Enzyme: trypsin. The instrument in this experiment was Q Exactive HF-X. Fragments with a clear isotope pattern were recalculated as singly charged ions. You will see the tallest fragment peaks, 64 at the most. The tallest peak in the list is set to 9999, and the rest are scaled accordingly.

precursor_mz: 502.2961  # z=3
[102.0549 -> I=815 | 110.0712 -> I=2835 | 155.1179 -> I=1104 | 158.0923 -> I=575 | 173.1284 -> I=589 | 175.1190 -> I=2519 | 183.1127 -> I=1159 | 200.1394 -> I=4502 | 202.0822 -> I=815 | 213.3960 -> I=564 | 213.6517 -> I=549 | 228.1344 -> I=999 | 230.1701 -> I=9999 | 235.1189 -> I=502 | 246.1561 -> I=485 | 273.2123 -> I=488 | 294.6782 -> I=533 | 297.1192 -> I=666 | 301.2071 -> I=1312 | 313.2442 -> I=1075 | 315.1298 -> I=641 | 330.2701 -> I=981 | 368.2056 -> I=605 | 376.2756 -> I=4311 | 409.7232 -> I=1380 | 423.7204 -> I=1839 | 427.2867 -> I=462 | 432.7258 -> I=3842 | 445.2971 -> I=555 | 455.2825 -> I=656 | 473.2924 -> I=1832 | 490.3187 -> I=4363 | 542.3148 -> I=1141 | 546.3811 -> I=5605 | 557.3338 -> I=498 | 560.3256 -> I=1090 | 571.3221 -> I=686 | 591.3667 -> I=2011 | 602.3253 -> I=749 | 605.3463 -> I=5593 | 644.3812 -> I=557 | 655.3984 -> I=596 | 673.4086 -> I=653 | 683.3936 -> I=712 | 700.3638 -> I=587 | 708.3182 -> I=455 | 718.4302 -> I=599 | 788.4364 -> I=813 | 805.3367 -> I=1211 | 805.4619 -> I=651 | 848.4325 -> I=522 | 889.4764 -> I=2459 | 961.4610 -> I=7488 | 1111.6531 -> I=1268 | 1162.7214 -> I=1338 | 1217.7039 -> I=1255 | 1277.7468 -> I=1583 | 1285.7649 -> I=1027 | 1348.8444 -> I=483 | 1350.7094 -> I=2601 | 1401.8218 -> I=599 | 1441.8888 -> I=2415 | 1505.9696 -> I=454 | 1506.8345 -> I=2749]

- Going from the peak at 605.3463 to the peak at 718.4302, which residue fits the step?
  Difference 113.0839, in line with leucine or isoleucine (L/I) (residue mass 113.0841).

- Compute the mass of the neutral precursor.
  The value is 1503.866 Da, the product of (m/z − 1.00728) and 3.

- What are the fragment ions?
  - 376.2756: y1
- 490.3187: y2
- 605.3463: y3
- 718.4302: y4
- 805.4619: y5
- 1162.7214: y6
- 1277.7468: y7
- 228.1344: b2
- 473.2924: y2-NH3
- 788.4364: y5-NH3
- 683.3936: b4-NH3
- 200.1394: a2
- 542.3148: int(DK[TMT6plex]S-H2O)
- 560.3256: int(DK[TMT6plex]S)
- 673.4086: int(LDK[TMT6plex]S)
- 230.1701: tag ion

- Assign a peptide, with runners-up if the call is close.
  NLDK[TMT6plex]SIDNK[TMT6plex] (99%)

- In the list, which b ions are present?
  b2.

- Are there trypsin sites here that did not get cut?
  Yes; the enzyme missed 1, after K4.

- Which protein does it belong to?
  Polyadenylate-binding protein 1 (PABPC1, P11940), residues 105 to 113 (other genes whose proteins hold it: 2).

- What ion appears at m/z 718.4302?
  m/z 718.4302 is assigned as y4, that is, the last 4 residues (IDNK), charge 1+.